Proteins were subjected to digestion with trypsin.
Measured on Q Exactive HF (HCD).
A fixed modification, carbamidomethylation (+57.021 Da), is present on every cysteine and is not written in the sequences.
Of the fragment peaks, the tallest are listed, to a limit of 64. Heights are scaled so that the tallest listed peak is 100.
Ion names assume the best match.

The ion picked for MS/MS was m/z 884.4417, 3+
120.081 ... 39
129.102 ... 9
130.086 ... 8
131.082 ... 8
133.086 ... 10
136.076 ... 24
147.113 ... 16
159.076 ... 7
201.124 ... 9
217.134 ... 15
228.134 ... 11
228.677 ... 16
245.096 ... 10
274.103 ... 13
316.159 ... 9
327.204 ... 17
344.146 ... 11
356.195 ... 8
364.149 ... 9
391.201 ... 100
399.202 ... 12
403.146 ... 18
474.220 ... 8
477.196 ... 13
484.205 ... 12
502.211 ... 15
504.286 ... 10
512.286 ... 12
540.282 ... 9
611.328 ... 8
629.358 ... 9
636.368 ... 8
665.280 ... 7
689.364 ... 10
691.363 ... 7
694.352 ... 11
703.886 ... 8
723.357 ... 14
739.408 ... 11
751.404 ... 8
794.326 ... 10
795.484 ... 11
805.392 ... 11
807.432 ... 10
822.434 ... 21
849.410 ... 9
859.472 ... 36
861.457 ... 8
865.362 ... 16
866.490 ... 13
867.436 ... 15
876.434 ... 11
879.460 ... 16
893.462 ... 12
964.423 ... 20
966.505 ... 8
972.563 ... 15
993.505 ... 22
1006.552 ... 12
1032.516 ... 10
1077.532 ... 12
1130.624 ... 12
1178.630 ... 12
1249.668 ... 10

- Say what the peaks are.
  129.102,y1-H2O
130.086,y1-NH3
131.082,a2
136.076,Imm-Y
147.113,y1
159.076,b2
201.124,int. IS
228.134,int. LN
245.096,int. PM[Oxidation]
274.103,b3
327.204,y3-CH4SO
344.146,int. DEV
356.195,int. GLNA
364.149,int. YEA
391.201,y3
403.146,b4
474.220,a5
484.205,b5-H2O
502.211,b5
504.286,y4
665.280,b6
689.364,y6
794.326,b7
859.472,y8
865.362,b8
964.423,b9
972.563,y9
1130.624,y11

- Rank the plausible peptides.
  SADEVYEAVISDLESAIGLNALPM[Oxidation]K (0.99)

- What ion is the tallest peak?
  You are looking at y3 at m/z 391.201, which corresponds to the last 3 residues (PMK), charge 1+.

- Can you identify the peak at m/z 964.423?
  Peak m/z 964.423 -> b9: the first 9 residues (SADEVYEAV), charge 1+.